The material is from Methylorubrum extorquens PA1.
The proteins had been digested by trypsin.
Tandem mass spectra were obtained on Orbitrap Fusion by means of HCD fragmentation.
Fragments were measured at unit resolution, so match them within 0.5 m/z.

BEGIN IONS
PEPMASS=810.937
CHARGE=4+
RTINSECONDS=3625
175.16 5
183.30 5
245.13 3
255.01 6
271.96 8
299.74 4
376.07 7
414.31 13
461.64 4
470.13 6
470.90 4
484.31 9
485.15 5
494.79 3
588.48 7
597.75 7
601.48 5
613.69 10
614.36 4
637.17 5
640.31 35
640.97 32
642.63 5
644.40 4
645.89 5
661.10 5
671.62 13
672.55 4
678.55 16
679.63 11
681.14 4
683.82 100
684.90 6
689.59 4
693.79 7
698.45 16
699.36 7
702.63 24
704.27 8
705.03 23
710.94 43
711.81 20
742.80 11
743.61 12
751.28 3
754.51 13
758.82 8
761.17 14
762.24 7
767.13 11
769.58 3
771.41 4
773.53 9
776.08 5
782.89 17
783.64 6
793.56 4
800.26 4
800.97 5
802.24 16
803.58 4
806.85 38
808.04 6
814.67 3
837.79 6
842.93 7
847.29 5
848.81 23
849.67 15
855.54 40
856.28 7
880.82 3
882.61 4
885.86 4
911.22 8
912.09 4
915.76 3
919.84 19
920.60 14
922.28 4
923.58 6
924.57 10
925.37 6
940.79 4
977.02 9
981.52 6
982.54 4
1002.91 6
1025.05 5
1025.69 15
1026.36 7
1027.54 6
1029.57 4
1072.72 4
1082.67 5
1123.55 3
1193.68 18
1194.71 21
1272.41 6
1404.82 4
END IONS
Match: DRPDLTPEGPDPLESTIKPTAAPVRPITTR
Reliability: 0.99
PTMs: none
Formula: C141H234N40O47
Theoretical neutral mass: 3239.7150 Da
Intensity explained: 37%
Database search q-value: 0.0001
Organism: Methylorubrum extorquens
Precursor neutral mass: 3239.719 Da
Residues the ladder does not order: D1-D4, L5-T6, P7-E8, P10-D11, P12-L13, S15-T16, I17-K18, P19-V24, R25-T29
Annotation: y(1)+ (175.16) | b(4)+ (484.31) | y(17)+++ (613.69) | y(12)++ (640.31) | y(19)+++ (683.82) | b(6)+ (698.45) | b(6)+ M+1 (699.36) | b(13)++ (702.63) | y(6)+ (743.61) | y(21)+++ (754.51) | y(14)++ (761.17) | b(14)++ (767.13) | y(22)+++ (773.53) | p-H2O++++ (806.85) | y(24)+++ (848.81) | y(17)++ (919.84) | b(8)+ (924.57) | b(8)+ M+1 (925.37) | b(11)+ (1193.68) | y(24)++ (1272.41)